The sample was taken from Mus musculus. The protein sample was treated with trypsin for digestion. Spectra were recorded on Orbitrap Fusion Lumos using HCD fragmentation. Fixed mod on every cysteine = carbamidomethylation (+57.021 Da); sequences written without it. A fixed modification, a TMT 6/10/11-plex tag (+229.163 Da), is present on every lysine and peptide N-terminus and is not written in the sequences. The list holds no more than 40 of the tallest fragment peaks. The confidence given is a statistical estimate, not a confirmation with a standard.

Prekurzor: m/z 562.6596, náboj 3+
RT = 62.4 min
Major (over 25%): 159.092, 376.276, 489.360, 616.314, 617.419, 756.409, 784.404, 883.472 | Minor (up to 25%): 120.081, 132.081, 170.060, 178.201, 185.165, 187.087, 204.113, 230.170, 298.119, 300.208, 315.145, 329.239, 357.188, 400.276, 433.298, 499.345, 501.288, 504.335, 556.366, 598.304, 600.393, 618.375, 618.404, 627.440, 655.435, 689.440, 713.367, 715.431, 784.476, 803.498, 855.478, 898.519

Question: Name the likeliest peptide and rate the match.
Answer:
  VGDDPAVWQLK (near certain)

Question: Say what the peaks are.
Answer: 159.092 immonium W; 230.170 tag ion; 315.145 int(WQ); 329.239 b1; 376.276 y1; 489.360 y2; 501.288 b3; 598.304 b4-H2O; 600.393 y3-NH3; 616.314 b4; 617.419 y3; 713.367 b5; 756.409 a6; 784.404 b6; 803.498 y4; 855.478 a7; 883.472 b7
Probable second peptide in the scan: GIVGVENVAELK [z=3] - 400.276 b2; 499.345 b3; 556.366 b4; 618.404 y3; 655.435 b5; 689.440 y4; 784.476 b6; 898.519 b7